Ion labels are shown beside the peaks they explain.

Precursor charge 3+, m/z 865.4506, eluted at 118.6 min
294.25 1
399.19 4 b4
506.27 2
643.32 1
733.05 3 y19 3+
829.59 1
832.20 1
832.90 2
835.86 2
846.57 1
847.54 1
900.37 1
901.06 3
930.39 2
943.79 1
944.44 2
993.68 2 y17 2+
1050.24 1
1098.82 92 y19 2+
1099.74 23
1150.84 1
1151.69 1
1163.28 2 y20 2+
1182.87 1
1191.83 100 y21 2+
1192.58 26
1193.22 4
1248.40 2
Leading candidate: VIGEPIVSGLALDDSWLWHPDFK, probability 99%
Formula: C123H180N28O34
Share of listed intensity explained: 72%
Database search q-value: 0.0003
Source protein: dihydropyrimidinase (KIW84_020590, A0A9D4Y5X2)
Location: 332-354

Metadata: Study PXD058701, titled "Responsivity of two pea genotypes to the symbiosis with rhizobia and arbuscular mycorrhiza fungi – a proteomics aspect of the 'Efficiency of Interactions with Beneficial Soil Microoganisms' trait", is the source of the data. The sample was sourced from Lathyrus oleraceus. Recorded for this sample: strain: k-3358 (low responsive); material: root; treatment: non-inoculated control; time: 4 weeks growth; medium: non-sterile soil. Protein digestion was performed with trypsin. Acquisition: CID on LTQ Orbitrap. Fragment m/z values are accurate only to about 0.5.